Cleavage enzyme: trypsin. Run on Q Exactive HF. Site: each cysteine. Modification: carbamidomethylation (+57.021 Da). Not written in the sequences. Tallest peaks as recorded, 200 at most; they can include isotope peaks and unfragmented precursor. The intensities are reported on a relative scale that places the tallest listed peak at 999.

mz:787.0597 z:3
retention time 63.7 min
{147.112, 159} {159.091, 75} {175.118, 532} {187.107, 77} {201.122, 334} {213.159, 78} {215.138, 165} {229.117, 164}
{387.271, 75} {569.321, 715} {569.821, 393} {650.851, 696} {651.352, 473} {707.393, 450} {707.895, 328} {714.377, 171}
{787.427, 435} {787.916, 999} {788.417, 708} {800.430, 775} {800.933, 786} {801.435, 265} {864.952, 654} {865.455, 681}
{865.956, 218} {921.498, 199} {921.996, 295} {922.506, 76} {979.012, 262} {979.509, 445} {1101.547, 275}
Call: ASDEDLEWLYPGRPVEDVIR
Reliability: 0.90
Lower-ranked matches: none
Elemental formula: C105H159N27O35 | Calculated mass: 2358.1492 Da | Precursor error: +3.4 ppm | Share of listed intensity explained: 75% | Backbone bonds with an ion: 9 of 19 | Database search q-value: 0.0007
Labelled peaks: 159.09 [W immonium]; 175.12 [y1]; 201.12 [int(DL-CO)]; 213.16 [int(VI)]; 229.12 [int(DL)]; 387.27 [y3]; 569.32 [y10++]; 569.82 [y10++ 13C]; 650.85 [y11++]; 651.35 [y11++ 13C]; 707.39 [y12++]; 707.90 [y12++ 13C]; 800.43 [y13++]; 800.93 [y13++ 13C]; 801.44 [y13++ 13C2]; 864.95 [y14++]; 865.46 [y14++ 13C]; 865.96 [y14++ 13C2]; 921.50 [y15++]; 922.00 [y15++ 13C]; 922.51 [y15++ 13C2]; 979.01 [y16++]; 979.51 [y16++ 13C]